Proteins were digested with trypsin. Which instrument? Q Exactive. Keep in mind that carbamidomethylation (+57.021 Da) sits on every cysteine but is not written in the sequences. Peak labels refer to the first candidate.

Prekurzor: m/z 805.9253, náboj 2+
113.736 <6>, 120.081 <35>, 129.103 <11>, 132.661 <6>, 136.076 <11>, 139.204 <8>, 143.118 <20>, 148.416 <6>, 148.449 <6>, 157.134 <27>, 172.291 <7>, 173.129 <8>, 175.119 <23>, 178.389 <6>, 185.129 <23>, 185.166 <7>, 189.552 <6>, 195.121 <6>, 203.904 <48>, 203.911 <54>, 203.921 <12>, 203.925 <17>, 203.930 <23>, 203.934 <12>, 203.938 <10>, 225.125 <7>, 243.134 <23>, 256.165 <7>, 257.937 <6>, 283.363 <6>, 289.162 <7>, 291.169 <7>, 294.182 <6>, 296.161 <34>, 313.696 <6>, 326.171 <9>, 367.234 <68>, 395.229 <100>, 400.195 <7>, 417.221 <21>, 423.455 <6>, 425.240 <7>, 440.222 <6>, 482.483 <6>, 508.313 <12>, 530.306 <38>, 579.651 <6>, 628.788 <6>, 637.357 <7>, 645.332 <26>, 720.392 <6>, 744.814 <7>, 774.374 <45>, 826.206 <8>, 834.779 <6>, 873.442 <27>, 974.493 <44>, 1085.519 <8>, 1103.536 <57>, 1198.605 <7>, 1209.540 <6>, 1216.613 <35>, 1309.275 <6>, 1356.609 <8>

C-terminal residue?
Arginine (R)

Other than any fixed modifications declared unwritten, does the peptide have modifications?
Yes. Modification(s): cyclisation to pyroglutamate on the N-terminus.

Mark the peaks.
175.119  y1 +R
289.162  y2 +N
417.221  y3 +Q
530.306  y4 +I
645.332  y5 +D
774.374  y6 +E
873.442  y7 +V
974.493  y8 +T
1103.536  y9 +E
1216.613  y10 +L
225.125  b2 +(pyro)-QI
296.161  b3 +A
395.229  b4 +V
508.313  b5 +L
637.357  b6 +E
400.195  y3-NH3
1085.519  y9-H2O
1198.605  y10-H2O
720.392  b7-H2O
367.234  a4
157.134  int IA-CO
185.129  int IA
243.134  int LE

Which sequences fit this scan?
(pyro)-QIAVLETVEDIQNR, probability 99%

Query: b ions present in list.
b2, b3, b4, b5 and b6.

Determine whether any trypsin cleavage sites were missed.
No.

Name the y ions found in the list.
y1, y2, y3, y4, y5, y6, y7, y8, y9 and y10.